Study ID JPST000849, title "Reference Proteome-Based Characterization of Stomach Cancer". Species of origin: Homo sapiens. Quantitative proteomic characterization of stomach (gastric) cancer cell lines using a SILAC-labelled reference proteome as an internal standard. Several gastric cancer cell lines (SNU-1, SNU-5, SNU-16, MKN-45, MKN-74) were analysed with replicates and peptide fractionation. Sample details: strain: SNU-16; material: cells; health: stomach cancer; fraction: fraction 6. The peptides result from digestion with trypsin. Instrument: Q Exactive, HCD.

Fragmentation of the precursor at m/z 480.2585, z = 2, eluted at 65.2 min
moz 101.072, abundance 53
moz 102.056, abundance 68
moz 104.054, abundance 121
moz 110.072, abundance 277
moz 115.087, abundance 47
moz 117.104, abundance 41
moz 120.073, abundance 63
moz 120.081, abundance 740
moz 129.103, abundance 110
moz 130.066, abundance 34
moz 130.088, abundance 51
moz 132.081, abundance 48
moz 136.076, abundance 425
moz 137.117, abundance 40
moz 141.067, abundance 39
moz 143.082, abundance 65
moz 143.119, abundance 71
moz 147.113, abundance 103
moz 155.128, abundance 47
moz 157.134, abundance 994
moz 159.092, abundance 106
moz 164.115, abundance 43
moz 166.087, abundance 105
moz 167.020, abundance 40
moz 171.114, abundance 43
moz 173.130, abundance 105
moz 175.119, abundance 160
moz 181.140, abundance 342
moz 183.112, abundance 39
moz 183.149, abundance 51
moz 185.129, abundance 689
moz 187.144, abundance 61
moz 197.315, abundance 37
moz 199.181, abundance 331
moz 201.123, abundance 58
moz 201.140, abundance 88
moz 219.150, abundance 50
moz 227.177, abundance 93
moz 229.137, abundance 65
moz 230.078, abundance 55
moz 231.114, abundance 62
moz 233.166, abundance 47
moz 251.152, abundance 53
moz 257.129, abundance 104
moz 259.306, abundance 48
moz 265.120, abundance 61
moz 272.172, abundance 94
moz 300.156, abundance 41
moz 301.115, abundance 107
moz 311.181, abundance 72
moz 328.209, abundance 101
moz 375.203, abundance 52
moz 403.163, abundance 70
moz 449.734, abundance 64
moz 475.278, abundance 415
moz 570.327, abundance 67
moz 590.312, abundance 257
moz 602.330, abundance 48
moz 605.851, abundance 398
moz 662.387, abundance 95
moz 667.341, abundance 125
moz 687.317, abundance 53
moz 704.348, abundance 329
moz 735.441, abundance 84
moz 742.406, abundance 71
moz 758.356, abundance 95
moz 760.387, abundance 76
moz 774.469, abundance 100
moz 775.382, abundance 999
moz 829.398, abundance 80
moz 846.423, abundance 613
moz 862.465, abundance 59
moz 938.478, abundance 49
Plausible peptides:
- LAANDFFR(+6): 99%
Error: +5.9 ppm; Bond coverage: 6 of 7; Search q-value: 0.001; Precursor neutral mass: 958.502 Da
Identified fragments: y1+ = 181.140, y2+ = 328.209, y3+ = 475.278, y5+ = 704.348, y6+ = 775.382, y7+ = 846.423, b2+ = 185.129, y1-NH3+ = 164.115, y2-NH3+ = 311.181, y5-NH3+ = 687.317, y6-NH3+ = 758.356, y7-NH3+ = 829.398, a2+ = 157.134, internal-AA-CO = 115.087, internal-AA = 143.082, internal-ND = 230.078, internal-AND = 301.115, F immonium = 120.081